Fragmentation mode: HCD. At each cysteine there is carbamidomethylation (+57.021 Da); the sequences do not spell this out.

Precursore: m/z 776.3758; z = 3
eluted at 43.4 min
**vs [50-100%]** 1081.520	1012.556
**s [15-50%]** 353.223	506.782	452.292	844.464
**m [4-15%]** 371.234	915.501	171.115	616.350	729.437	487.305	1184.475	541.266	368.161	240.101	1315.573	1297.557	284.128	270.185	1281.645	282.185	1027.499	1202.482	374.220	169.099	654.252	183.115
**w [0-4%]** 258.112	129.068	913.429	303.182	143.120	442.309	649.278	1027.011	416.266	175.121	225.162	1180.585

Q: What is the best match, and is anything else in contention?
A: EQQYGSHEENLPADLEALQR 99%

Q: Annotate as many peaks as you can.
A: 1012.556 (y9); 506.782 (y9++); 844.464 (y7); 915.501 (y8); 616.350 (y5); 729.437 (y6); 487.305 (y4); 1184.475 (b10-H2O); 368.161 (b3-H2O); 240.101 (b2-H2O); 1315.573 (b11); 1297.557 (b11-H2O); 284.128 (int. PAD); 282.185 (int. LPA); 1202.482 (b10); 169.099 (int. PA); 258.112 (b2); 303.182 (y2); 649.278 (b11-H2O++); 416.266 (y3); 175.121 (y1)

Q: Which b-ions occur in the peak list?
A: b2, b10 and b11.

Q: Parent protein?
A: Gap junction gamma-1 protein (GJC1, P36383), residues 321 to 340.

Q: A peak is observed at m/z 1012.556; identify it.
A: m/z 1012.556 is identified as y9, representing the last 9 residues (PADLEALQR), charge 1+.